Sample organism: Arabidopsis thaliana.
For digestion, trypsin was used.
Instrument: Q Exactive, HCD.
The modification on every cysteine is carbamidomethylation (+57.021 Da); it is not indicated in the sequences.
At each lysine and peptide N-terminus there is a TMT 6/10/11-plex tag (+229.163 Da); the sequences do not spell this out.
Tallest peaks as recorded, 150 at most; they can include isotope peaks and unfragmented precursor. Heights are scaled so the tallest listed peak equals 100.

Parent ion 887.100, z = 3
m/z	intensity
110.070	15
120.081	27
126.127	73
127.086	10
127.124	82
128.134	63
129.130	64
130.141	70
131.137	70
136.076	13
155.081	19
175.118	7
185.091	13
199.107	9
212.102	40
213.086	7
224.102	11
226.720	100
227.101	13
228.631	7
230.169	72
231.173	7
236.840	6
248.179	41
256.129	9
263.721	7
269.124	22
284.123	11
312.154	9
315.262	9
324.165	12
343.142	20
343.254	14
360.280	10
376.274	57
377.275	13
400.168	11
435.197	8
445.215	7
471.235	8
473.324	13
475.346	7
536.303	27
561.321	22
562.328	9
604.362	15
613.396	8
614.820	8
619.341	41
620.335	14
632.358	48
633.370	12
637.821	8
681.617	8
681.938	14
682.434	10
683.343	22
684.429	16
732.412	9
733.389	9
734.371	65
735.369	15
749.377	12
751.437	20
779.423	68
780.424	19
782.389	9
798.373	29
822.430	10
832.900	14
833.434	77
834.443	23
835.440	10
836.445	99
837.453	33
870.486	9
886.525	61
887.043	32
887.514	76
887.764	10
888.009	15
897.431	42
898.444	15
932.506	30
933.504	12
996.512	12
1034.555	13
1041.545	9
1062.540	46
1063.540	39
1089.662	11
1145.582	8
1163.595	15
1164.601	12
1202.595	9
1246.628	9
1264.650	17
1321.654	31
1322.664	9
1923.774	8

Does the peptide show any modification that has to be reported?
Reportable modification: yes; dioxidation on W2 and oxidation on M17.

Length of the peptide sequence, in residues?
The peptide has 19 residues.

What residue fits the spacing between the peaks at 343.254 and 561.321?
Spacing 218.067 -> tryptophan (W) with dioxidation, residue mass 218.069.

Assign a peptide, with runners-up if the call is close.
#1 IW[Dioxidation]AFGPETTGPNMVVDM[Oxidation]CK (probable)

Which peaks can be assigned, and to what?
ion	m/z
imm F	120.081
reporter ion	126.127
reporter ion	127.124
reporter ion	128.134
reporter ion	129.130
reporter ion	130.141
reporter ion	131.137
tag ion	230.169
tag ion iso1	231.173
internal TGP	256.129
internal GPN	269.124
internal GPE	284.123
a1	315.262
internal PNM	343.142
b1	343.254
y1	376.274
y1 iso1	377.275
internal GPNM	400.168
internal MVVD	445.215
y2	536.303
b2	561.321
b2 iso1	562.328
a3	604.362
y3-CH4SO	619.341
y3-CH4SO iso1	620.335
b3	632.358
b3 iso1	633.370
y3	683.343
y4-CH4SO	734.371
y4-CH4SO iso1	735.369
a4	751.437
b4	779.423
b4 iso1	780.424
y4	798.373
y5-CH4SO	833.434
y5-CH4SO iso1	834.443
y5-CH4SO iso2	835.440
b5	836.445
b5 iso1	837.453
y5	897.431
y5 iso1	898.444
y6-CH4SO	932.506
y6-CH4SO iso1	933.504
y6	996.512
a7	1034.555
b7	1062.540
y7-CH4SO	1063.540
b8-H2O	1145.582
b8	1163.595
b8 iso1	1164.601
b9-H2O	1246.628
b9	1264.650
b10	1321.654
b10 iso1	1322.664

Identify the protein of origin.
Elongation factor 2 (LOS1, Q9ASR1), residues 634 to 652.

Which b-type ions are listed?
b1, b2, b3, b4, b5, b7, b8, b9 and b10.